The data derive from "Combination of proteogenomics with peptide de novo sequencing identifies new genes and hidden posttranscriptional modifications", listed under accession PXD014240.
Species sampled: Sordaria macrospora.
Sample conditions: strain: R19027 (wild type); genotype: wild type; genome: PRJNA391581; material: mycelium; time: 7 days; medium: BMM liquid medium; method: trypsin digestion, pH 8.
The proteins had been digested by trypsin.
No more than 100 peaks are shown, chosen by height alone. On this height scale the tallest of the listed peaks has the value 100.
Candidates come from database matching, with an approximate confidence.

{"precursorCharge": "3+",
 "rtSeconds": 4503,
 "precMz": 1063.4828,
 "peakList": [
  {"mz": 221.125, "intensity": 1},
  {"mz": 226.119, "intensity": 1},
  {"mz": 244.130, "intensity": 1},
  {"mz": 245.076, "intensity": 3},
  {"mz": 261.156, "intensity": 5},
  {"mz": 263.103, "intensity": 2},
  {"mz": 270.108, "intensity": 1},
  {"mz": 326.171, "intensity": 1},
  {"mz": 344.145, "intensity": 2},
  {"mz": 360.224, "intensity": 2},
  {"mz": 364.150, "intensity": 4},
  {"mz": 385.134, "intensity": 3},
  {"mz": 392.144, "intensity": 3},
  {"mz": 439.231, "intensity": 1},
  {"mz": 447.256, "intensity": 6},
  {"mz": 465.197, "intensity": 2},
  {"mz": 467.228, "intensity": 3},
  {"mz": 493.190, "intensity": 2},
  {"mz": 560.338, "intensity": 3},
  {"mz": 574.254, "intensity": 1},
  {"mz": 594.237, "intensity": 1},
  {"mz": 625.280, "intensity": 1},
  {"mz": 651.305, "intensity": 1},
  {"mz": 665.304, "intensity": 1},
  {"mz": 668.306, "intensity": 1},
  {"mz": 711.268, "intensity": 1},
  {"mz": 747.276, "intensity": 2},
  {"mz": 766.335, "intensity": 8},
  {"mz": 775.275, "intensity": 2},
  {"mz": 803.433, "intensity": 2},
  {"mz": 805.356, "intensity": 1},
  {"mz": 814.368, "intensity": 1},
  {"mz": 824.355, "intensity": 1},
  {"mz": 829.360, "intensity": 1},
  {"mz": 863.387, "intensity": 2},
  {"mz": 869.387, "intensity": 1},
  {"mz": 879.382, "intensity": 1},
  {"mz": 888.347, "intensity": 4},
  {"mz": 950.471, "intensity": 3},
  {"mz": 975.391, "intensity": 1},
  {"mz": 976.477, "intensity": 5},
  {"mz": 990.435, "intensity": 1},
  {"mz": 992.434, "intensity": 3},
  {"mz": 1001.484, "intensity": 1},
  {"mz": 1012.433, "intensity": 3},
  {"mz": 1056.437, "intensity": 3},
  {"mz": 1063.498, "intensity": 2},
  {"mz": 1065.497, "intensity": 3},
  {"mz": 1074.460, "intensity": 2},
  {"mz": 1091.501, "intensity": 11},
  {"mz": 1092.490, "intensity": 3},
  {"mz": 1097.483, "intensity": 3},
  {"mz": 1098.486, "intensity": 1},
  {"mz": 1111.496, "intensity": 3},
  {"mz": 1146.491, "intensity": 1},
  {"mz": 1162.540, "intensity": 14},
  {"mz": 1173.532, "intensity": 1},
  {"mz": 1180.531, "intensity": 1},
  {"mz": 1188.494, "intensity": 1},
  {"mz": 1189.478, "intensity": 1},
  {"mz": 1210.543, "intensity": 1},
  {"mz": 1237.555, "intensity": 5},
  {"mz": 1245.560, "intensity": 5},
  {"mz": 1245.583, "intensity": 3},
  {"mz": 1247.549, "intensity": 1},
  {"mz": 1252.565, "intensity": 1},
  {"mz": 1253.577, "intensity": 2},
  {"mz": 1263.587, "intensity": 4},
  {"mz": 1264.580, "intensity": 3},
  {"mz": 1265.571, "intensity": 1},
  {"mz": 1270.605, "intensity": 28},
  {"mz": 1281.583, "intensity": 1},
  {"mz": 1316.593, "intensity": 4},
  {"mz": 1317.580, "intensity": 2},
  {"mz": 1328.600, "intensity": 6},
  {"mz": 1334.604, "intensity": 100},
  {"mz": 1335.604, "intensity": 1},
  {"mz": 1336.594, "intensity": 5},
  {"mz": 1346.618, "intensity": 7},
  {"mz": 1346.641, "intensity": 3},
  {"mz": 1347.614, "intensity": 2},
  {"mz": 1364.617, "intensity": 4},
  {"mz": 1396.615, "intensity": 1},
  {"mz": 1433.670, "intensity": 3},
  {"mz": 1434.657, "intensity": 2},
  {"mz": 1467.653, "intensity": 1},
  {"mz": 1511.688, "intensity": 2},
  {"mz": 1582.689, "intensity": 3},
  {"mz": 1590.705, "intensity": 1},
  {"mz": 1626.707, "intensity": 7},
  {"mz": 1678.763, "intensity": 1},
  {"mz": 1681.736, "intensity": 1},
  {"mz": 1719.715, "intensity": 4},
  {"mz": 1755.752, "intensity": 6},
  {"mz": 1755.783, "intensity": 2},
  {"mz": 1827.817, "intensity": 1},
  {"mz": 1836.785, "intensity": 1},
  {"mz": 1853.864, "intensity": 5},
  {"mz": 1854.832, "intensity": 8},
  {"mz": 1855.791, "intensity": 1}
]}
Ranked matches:
#1 VETHPSDPLDATTFDEVPGDDM[Oxidation]GWLSVNK: 99%
PTMs: oxidation on M22
Formula: C138H206N34O51S
Mass error: -0.8 ppm
Share of listed intensity explained: 74%
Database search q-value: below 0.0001
Species: Sordaria macrospora
Order taken from the database: V1-H4, P5-S6, G23-W24, N28-K29
Peaks accounted for: 261.156 [y2+], 360.224 [y3+], 447.256 [y4+], 560.338 [y5+], 803.433 [y7+], 950.471 [y8+], 1065.497 [y9+], 1180.531 [y10+], 1237.555 [y11+], 1334.604 [y12+], 1433.670 [y13+], 467.228 [b4+], 651.305 [b6+], 766.335 [b7+], 863.387 [b8+], 976.477 [b9+], 1091.501 [b10+], 1162.540 [b11+], 1263.587 [b12+], 1364.617 [b13+], 1511.688 [b14+], 1626.707 [b15+], 1755.783 [b16+], 1854.832 [b17+], 244.130 [y2-NH3+], 1270.605 [y12-CH4SO+], 1316.593 [y12-H2O+], 1317.580 [y12-NH3+], 1245.583 [b12-H2O+], 1346.618 [b13-H2O+], 869.387 [b16-H2O++], 439.231 [a4+], 1063.498 [a10+], 245.076 [int(DE)], 263.103 [int(FD)], 270.108 [int(PGD)], 326.171 [int(DPL)], 344.145 [int(DEV)], 364.150 [int(TFD)], 385.134 [int(PGDD)], 392.144 [int(FDE)], 465.197 [int(TTFD)], 493.190 [int(TFDE)], 625.280 [int(PSDPLD)], 1264.580 [b12+ M+1], 1335.604 [y12+ M+1], 1347.614 [b13-H2O+ M+1]